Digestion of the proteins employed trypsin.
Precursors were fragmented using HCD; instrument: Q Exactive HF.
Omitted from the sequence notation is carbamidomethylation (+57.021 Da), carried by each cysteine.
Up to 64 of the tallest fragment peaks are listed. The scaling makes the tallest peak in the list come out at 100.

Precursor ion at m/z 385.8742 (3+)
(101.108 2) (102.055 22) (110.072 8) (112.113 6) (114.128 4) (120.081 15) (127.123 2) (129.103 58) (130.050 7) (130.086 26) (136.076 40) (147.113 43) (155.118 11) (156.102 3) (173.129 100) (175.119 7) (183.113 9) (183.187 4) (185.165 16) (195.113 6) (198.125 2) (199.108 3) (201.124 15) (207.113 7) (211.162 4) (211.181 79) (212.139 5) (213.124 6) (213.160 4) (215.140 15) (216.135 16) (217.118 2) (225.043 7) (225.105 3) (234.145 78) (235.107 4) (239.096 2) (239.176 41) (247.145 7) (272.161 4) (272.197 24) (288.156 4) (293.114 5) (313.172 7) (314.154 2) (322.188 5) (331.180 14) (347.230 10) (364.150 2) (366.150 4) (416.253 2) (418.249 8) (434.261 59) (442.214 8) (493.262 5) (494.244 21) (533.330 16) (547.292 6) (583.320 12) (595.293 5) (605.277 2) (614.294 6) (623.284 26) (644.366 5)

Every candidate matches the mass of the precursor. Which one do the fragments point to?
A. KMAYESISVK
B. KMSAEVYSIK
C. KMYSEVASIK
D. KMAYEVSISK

Candidate D, KMAYEVSISK.

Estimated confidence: 0.99
Peak annotations: 101.108 -> a1, 102.055 -> imm E, 129.103 -> y1-H2O, 130.086 -> y1-NH3, 136.076 -> imm Y, 147.113 -> y1, 216.135 -> y2-H2O, 217.118 -> y2-NH3, 234.145 -> y2, 288.156 -> int SIS, 313.172 -> b3-H2O, 314.154 -> b3-NH3, 331.180 -> b3, 347.230 -> y3, 364.150 -> int AYE, 366.150 -> int MAY, 416.253 -> y4-H2O, 434.261 -> y4, 494.244 -> b4, 533.330 -> y5, 595.293 -> a5, 605.277 -> b5-H2O, 623.284 -> b5, 644.366 -> y6-H2O